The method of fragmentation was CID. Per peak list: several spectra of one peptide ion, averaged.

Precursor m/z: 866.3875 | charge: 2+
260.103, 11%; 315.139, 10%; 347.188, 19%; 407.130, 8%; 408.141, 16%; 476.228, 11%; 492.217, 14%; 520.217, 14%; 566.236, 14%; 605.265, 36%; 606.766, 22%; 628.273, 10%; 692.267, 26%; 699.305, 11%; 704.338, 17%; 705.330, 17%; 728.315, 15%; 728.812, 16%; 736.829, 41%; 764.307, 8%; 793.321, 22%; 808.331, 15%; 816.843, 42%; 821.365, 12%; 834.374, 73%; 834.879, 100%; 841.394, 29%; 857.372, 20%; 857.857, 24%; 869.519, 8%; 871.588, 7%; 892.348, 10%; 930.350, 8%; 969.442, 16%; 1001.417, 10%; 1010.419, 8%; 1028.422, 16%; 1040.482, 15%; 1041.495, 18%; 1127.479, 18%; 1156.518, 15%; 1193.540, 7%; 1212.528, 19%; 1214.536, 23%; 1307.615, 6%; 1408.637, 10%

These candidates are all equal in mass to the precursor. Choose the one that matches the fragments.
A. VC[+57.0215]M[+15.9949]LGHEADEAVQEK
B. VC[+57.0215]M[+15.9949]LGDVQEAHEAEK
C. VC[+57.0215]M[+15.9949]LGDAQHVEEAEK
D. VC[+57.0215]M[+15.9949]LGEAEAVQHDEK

Option: C; peptide: VC[+57.0215]M[+15.9949]LGDAQHVEEAEK. Count of matched b and y ions: 9 for A, 13 for B, 19 for C and 9 for D.

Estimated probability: 0.99
Fragment assignments: y3 = 347.188, y4 = 476.228, y5 = 605.265, y6 = 704.338, y7 = 841.394, y8 = 969.442, y9 = 1040.482, y11 = 1212.528, y11(2+) = 606.766, y13(2+) = 736.829, y14(2+) = 816.843, b2 = 260.103, b3 = 407.130, b4 = 520.217, b6 = 692.267, b9 = 1028.422, b10 = 1127.479, b13(2+) = 728.812, b14(2+) = 793.321, y12-18 = 1307.615, y13-64 = 1408.637, y13-17(2+) = 728.315, y14-17(2+) = 808.331, b6-64 = 628.273, b7-64 = 699.305, b9-18 = 1010.419, a4 = 492.217, prec-64(2+) = 834.374, prec-18(2+) = 857.372, prec-17(2+) = 857.857, prec-64(2+) M+1 = 834.879, y9 M+1 = 1041.495